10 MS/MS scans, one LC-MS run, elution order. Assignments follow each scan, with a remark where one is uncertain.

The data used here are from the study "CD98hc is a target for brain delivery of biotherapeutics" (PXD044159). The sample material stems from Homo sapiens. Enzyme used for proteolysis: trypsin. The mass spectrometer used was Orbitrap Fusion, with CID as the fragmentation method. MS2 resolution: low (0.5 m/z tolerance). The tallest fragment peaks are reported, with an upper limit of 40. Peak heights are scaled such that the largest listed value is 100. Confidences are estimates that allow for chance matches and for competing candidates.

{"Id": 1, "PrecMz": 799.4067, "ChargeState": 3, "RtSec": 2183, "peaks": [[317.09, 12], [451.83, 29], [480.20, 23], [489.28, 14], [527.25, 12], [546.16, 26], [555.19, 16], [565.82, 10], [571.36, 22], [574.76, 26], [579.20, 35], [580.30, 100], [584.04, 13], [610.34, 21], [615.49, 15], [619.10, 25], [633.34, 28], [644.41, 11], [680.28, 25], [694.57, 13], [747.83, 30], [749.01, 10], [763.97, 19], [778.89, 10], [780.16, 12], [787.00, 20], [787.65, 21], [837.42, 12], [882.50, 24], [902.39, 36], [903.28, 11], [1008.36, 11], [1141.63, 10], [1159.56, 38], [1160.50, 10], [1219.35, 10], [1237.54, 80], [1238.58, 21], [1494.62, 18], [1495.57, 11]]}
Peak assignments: 489.28: y2, 546.16: y3, 633.34: y4, 902.39: y7, 451.83: y7^2, 1159.56: y10, 580.30: y10^2, 644.41: y12^2, 780.16: y15^2, 837.42: b7, 1008.36: b9, 555.19: b10^2, 584.04: b11^2, 1237.54: b12, 619.10: b12^2, 1494.62: b15, 747.83: b15^2, 882.50: b18^2, 1141.63: y10-18, 574.76: b11-18^2, 610.34: b12-18^2, 317.09: y4^2 or a1, 903.28: y7 isotope, 1160.50: y10 isotope, 1238.58: b12 isotope, 1495.57: b15 isotope
Top hit: [+229.1629]-DGPP[+15.9949]GPAGNTGAP[+15.9949]GSP[+15.9949]GVSGP[+15.9949]K[+229.1629] - 0.35; alternatively another sequence or form - 0.65

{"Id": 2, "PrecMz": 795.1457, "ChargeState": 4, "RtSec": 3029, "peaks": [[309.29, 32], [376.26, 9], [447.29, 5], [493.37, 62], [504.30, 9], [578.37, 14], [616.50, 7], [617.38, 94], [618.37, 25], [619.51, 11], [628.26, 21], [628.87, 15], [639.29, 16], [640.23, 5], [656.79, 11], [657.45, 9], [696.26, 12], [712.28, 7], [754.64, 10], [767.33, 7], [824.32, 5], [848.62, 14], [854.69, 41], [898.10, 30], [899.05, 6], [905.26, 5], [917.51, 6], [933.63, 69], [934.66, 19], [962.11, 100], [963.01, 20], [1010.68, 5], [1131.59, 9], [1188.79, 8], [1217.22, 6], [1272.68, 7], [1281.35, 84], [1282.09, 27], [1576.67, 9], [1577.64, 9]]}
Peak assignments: 376.26: y1, 447.29: y2, 504.30: y3, 617.38: y4, 309.29: y4^2, 917.51: y7, 628.26: y11^2, 656.79: y12^2, 493.37: b8^2, 578.37: b10^2, 712.28: b13^2, 824.32: b16^2, 933.63: b18^2, 962.11: b19^2, 1010.68: b20^2, 1188.79: b24^2, 1217.22: b25^2, 1281.35: b26^2, 898.10: b17^2 or y18-18^2, 618.37: y4 isotope
Top hit: [+229.1629]-GAP[+15.9949]GDRGEP[+15.9949]GPP[+15.9949]GPAGFAGPP[+15.9949]GADGQP[+15.9949]GAK[+229.1629] - 0.35; alternatively another sequence or form - 0.65

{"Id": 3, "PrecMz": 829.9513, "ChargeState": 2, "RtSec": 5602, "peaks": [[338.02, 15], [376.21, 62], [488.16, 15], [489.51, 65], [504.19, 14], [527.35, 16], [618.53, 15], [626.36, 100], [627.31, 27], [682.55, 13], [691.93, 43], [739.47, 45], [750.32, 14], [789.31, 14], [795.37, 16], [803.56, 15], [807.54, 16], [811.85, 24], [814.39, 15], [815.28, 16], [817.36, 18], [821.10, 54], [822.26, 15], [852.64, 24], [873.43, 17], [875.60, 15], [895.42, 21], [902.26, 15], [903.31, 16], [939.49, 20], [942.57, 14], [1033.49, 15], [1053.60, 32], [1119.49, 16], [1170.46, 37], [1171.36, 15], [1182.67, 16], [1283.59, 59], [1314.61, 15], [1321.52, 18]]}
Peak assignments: 376.21: y1, 489.51: y2, 626.36: y3, 739.47: y4, 852.64: y5, 939.49: y6, 1053.60: y7, 527.35: y7^2, 1182.67: y8, 691.93: y10^2, 1033.49: b9, 1170.46: b10, 1283.59: b11, 618.53: y9-18^2, 789.31: b7-18, 902.26: b8-18, 903.31: b8-17, 821.10: precursor-18^2, 627.31: y3 isotope, 1171.36: b10 isotope
Top hit: FEEAENSLLHLK[+229.1629] - 0.99

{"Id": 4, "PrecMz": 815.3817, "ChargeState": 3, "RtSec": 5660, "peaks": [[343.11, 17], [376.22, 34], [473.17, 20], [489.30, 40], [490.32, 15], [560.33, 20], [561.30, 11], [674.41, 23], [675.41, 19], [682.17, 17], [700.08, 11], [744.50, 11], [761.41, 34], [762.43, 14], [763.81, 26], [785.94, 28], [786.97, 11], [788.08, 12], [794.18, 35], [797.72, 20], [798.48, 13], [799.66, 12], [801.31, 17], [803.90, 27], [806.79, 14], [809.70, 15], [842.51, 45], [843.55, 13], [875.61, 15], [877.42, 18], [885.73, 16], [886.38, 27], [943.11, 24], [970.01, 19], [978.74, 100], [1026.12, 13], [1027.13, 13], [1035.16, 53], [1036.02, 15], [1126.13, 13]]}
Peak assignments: 376.22: y1, 489.30: y2, 560.33: y3, 674.41: y4, 761.41: y5, 785.94: b14^2, 842.51: b15^2, 885.73: b16^2, 943.11: b17^2, 978.74: b18^2, 1035.16: b19^2, 1026.12: b19-18^2, 809.70: precursor-18^3, 490.32: y2 isotope, 762.43: y5 isotope
Top hit: GHDDLGDHYLDC[+57.0215]GDLSNALK[+229.1629] - 0.90

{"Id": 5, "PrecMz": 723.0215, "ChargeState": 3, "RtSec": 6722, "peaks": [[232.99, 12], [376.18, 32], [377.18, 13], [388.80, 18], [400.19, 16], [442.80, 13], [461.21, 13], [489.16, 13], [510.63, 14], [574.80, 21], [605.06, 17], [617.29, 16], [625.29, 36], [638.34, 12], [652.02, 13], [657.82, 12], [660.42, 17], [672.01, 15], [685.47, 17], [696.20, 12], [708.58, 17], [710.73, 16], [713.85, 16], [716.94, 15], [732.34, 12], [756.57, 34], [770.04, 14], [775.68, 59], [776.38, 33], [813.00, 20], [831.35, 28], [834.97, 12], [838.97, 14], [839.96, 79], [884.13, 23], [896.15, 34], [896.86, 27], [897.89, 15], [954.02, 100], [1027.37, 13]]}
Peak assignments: 776.38: y4, 388.80: y4^2, 625.29: y8^2, 775.68: y10^2, 839.96: y11^2, 954.02: y13^2, 1027.37: y14^2, 685.47: y14^3, 489.16: b4, 617.29: b5, 732.34: b6, 696.20: b11^2, 838.97: b13^2, 232.99: a2, 461.21: a4, 376.18: y1 or b3, 510.63: b8^2 or y6^2, 896.15: b14^2 or y12^2
Top hit: IFDLQDWTQEDERDK[+229.1629] - 0.99

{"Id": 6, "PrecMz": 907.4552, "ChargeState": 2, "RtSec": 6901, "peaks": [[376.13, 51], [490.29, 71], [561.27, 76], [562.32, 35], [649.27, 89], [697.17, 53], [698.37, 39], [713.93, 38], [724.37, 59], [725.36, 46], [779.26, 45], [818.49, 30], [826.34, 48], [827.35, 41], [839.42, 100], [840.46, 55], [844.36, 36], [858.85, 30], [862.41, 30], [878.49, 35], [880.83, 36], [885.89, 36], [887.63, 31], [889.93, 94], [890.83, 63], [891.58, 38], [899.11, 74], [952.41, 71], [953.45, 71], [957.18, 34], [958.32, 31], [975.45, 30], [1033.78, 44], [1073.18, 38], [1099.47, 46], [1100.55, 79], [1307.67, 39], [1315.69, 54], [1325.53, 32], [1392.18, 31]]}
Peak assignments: 376.13: y1, 490.29: y2, 561.27: y3, 724.37: y4, 839.42: y5, 952.41: y6, 1099.47: y7, 862.41: b7, 975.45: b8, 562.32: y3 isotope, 840.46: y5 isotope
Top hit: EQLENTFLDYANK[+229.1629] - 0.90

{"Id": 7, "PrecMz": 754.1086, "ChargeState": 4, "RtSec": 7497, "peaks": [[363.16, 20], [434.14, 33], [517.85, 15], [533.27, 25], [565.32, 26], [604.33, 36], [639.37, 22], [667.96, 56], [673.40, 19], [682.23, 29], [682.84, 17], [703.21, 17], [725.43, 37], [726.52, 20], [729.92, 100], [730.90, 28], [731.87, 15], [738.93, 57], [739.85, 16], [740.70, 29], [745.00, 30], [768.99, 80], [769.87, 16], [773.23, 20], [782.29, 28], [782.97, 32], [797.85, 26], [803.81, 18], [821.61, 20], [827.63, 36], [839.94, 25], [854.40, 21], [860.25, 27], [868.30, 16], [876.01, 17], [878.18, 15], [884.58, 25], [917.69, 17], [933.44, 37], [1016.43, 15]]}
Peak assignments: 363.16: y3, 434.14: y4, 533.27: y5, 604.33: y6, 703.21: y7, 639.37: y12^2, 667.96: y13^2, 725.43: y14^2, 768.99: y15^2, 876.01: y17^2, 933.44: y18^2, 738.93: b14^2, 782.29: b15^2, 839.94: b16^2, 868.30: b17^2, 1016.43: b10-18, 729.92: b14-18^2
Top hit: [+229.1629]-GAGAASSTDSLDTLSN[+0.9840]GPEGC[+57.0215]MVAVATSR as its M+1 isotope - 0.90

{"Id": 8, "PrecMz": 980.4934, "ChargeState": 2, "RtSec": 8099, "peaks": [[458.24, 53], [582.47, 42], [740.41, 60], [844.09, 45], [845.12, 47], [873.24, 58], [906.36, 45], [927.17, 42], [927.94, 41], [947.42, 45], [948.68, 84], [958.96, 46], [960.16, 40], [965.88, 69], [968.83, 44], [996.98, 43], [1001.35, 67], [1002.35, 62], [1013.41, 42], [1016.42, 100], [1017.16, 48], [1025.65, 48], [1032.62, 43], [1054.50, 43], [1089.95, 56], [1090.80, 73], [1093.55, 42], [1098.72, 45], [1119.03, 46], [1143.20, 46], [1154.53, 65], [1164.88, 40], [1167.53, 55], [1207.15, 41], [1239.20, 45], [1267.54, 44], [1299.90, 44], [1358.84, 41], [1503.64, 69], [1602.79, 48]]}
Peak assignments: nothing assigned
Top hit: not identified

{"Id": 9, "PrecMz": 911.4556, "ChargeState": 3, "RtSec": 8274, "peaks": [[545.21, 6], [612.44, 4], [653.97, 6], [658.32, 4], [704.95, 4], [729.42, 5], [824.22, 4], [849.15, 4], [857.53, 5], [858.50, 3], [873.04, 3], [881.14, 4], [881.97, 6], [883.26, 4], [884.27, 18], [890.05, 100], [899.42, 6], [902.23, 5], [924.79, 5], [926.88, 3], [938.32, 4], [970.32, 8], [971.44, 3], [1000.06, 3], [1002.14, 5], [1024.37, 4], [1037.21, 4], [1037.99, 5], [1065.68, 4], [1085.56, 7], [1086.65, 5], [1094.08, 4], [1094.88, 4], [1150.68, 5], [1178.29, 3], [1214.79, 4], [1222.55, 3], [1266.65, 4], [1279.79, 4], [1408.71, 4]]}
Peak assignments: 545.21: y4, 658.32: y5, 729.42: y6, 857.53: y7, 1085.56: y9, 1222.55: y10, 1000.06: y16^2, 1024.37: b6, 1266.65: b8, 1002.14: b14^2, 1094.08: b16^2, 1150.68: b17^2, 1214.79: b18^2, 1086.65: y9 isotope
Top hit: [+229.1629]-NELM[+15.9949]YQLEQDHDLQAILQER as its M+1 isotope - 0.90

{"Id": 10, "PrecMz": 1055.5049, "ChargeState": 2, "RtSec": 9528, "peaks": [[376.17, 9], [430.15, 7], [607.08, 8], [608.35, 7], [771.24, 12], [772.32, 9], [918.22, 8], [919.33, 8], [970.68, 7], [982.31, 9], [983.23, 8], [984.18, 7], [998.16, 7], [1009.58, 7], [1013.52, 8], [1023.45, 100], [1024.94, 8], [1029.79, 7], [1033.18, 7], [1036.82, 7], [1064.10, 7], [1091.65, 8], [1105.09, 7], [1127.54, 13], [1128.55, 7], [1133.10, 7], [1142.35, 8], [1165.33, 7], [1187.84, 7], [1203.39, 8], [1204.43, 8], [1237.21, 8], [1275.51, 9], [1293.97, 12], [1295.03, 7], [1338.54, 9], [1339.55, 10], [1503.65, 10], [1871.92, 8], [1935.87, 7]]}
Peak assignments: 607.08: y5, 982.31: y8, 1338.54: y11, 430.15: b2, 771.24: b5, 1127.54: b8, 1128.55: b8 isotope
Top hit: [+229.1629]-EAPEDIQDLM[+15.9949]DIFGDR as its M+1 isotope - 0.70; alternatively [+229.1629]-EAPEDIQ[+0.9840]DLM[+15.9949]DIFGDR - 0.10; alternatively another sequence or form - 0.20
A deamidated peptide is hard to tell from a heavier isotope of the unmodified one.